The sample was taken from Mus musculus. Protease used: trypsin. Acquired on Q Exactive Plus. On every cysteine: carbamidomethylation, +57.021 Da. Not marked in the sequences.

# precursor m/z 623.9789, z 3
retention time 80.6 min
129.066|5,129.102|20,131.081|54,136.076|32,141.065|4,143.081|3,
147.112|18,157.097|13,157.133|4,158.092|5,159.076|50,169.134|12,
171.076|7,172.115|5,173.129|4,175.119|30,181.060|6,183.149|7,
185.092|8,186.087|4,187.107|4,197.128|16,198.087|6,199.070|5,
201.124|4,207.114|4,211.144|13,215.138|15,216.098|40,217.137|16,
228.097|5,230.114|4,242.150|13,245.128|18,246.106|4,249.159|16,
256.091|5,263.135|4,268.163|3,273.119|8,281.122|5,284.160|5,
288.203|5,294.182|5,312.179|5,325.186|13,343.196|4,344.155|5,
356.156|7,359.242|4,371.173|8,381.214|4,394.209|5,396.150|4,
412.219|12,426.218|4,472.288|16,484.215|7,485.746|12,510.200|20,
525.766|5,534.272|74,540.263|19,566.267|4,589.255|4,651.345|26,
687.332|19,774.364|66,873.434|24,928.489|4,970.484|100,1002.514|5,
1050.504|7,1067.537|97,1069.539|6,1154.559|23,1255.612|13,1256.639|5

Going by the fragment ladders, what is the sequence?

The neutral mass calculated from the precursor m/z 623.9789 and charge 3+ is 1868.915 Da.

y series, read from the C-terminus, starting from water plus a proton (19.018):
y1 175.119: +156.101 = R
y2 312.179: +137.060 = H
y3 426.218: +114.039 = N
y4 540.263: +114.045 = N
y5 687.332: +147.069 = F
y6 774.364: +87.032 = S
y7 873.434: +99.070 = V
y8 970.484: +97.050 = P
y9 1067.537: +97.053 = P
y10 1154.559: +87.022 = S
y11 1255.612: +101.053 = T
Beyond the last y ion, up to the whole peptide (MH+): 614.31 = an unresolved gap

The b ions, taken from the N-terminus, build up from a proton (1.007):
b2 159.076: +158.069 = possibly A + S, or G + T (order not shown)
b3 246.106: +87.030 = S

Joining the ladders at b 246.106 and y 1255.612: 369.21 = an unresolved gap

Reading, N- to C-terminus: [158.069 Da]S[369.21 Da]TSPPVSFNNHR (unresolved stretches are given as masses).

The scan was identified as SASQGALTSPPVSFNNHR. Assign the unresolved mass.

- SA: calculated 158.069, observed 158.069
- QGAL: calculated 369.201, observed 369.21
Total: 1868.913 Da calculated, 1868.915 Da from the precursor.

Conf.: 99%
Fragment matches: 129.066 -> int(GA), 131.081 -> a2, 141.065 -> b2-H2O, 157.097 -> int(SP-CO), 158.092 -> y1-NH3, 159.076 -> b2, 169.134 -> int(PV-CO), 175.119 -> y1, 185.092 -> int(SP), 186.087 -> int(QG), 187.107 -> int(VS), 197.128 -> int(PV), 198.087 -> int(SQ-H2O), 215.138 -> int(LT), 216.098 -> int(SQ), 228.097 -> b3-H2O, 242.150 -> int(GAL), 246.106 -> b3, 273.119 -> int(SQG), 284.160 -> int(PVS), 294.182 -> int(PPV), 312.179 -> y2, 343.196 -> int(GALT), 344.155 -> int(ASQG), 356.156 -> b4-H2O, 381.214 -> int(SPPV), 426.218 -> y3, 484.215 -> b6-H2O, 485.746 -> y8++, 534.272 -> y9++, 540.263 -> y4, 687.332 -> y5, 774.364 -> y6, 873.434 -> y7, 970.484 -> y8, 1050.504 -> y9-NH3, 1067.537 -> y9, 1154.559 -> y10, 1255.612 -> y11